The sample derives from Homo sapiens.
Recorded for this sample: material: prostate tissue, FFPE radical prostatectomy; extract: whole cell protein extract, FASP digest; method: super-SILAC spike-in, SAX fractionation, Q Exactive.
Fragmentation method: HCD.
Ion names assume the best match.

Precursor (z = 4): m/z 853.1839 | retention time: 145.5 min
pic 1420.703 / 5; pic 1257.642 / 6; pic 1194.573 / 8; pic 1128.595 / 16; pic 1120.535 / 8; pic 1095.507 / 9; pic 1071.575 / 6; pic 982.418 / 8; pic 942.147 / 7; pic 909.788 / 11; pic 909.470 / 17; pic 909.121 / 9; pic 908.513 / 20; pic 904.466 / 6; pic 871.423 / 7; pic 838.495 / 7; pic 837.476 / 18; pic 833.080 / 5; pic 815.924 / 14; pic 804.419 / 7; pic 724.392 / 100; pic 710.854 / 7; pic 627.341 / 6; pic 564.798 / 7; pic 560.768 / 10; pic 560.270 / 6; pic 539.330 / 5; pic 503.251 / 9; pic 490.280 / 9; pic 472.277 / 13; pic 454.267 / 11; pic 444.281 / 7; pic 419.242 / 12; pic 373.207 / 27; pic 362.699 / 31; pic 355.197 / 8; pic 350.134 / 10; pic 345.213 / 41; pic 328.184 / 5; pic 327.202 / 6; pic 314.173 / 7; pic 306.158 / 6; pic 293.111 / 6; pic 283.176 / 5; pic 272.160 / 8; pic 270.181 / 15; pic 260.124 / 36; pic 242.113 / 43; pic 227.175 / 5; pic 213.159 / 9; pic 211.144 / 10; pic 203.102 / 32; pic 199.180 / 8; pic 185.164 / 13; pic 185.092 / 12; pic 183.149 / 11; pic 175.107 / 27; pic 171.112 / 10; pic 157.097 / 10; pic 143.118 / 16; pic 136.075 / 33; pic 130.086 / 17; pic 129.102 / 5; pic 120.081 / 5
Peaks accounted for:
- y2, 306.158
- y3, 419.242
- y4, 490.280
- y5, 627.341
- y5^2+, 314.173
- y6, 724.392
- y6^2+, 362.699
- y7, 837.476
- y8, 908.513
- y9, 1071.575
- y10, 1128.595
- y10^2+, 564.798
- y11, 1257.642
- y12, 1420.703
- y12^2+, 710.854
- y14^2+, 815.924
- y23^3+, 833.080
- y24^3+, 871.423
- y25^3+, 909.121
- y26^3+, 942.147
- internal-TTG-H2O, 242.113
- internal-TTG, 260.124
- internal-GIV, 270.181
- internal-TGI, 272.160
- internal-VLD, 328.184
- internal-YEG, 350.134
- internal-TTGI, 373.207
- internal-PIYE, 503.251
- internal-PIYEG, 560.270
- imm Y, 136.075
Assignment: GRTTGIVLDSGDGVTHNVPIYEGYALPHAIMR
Conf.: very likely, 90%
Lower-ranked matches: none
Formula: C150H237N43O46S | Calculated mass: 3408.7249 Da | Explained intensity: 56% | Observed mass: 3408.706 Da